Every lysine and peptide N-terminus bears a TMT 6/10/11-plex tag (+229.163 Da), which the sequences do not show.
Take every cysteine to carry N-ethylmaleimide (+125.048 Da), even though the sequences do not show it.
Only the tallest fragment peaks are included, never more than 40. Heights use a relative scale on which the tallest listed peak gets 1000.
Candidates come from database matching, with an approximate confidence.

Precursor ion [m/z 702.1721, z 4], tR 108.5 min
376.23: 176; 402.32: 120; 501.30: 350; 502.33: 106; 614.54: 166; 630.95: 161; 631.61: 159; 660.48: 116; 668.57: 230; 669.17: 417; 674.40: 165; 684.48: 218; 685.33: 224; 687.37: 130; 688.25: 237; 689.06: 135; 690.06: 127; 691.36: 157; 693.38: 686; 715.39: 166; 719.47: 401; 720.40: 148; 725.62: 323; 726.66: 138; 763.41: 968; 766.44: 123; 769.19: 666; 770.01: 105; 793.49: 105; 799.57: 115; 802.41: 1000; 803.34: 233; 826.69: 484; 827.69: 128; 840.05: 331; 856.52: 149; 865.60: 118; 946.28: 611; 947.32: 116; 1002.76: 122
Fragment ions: 402.32 -> y3 +LNR, 501.30 -> y4 +V, 715.39 -> y6 +TL, 802.41 -> y7 +S, 685.33 -> y13^2, 684.48 -> b2 +KP, 719.47 -> b9^2, 769.19 -> b10^2 +V, 826.69 -> b11^2 +D, 946.28 -> b14^2 +GE[Dehydrated]A, 1002.76 -> b15^2 +L, 502.33 -> y4 isotope, 803.34 -> y7 isotope
Top hit: KPLVIIAEDVDGE[Dehydrated]ALSTLVLNR
Probability: 0.25
Other contenders: KPLVIIAEDVD[Dehydrated]GEALSTLVLNR 0.10
Too few site-determining ions to place the modification firmly.

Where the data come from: The sample analysed here came from Mus musculus. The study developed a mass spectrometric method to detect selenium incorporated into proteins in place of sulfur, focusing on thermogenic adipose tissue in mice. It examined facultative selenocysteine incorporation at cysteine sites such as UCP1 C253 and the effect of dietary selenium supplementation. The proteins were cleaved with trypsin. Fragmentation by CID; spectra measured on LTQ Orbitrap Velos. Fragment masses are of low resolution, good to about 0.5 m/z.